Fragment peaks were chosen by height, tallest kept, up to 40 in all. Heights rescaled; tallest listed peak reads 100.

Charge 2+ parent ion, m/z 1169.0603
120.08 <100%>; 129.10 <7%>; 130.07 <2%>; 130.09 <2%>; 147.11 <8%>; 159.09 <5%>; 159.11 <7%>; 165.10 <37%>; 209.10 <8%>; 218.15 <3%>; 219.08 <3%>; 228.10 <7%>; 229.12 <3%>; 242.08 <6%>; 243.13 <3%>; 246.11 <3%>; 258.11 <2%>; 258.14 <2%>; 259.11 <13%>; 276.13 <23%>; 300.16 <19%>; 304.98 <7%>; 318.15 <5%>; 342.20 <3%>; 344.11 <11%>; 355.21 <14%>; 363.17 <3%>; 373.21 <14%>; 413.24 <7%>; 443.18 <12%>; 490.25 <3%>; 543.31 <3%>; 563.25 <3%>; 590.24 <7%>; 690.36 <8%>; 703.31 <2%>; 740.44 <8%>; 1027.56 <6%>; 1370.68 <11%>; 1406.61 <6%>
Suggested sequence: ALDLLEYIDEEEDVSIDDLK (90%)
Chemical formula: C102H161N21O41; Theoretical neutral mass: 2336.1159 Da; Precursor mass error: -4.2 ppm; Species: Mus musculus; Stretches of unproven order: A1-D3, L5-I8, D9-V14, S15-I16, D17-L19
Labelled peaks:
147.11	y1
490.25	y4
690.36	y6
1406.61	y12
300.16	b3
413.24	b4
129.10	y1-H2O
130.09	y1-NH3

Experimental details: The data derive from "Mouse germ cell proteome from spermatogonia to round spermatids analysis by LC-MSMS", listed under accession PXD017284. The specimen is from Mus musculus. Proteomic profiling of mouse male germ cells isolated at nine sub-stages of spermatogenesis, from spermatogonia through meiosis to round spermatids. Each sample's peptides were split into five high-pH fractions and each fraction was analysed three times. Sample conditions: material: male germ cells; fraction: fraction 2. Proteins were digested with trypsin. Acquisition details: instrument Q Exactive HF, fragmentation HCD.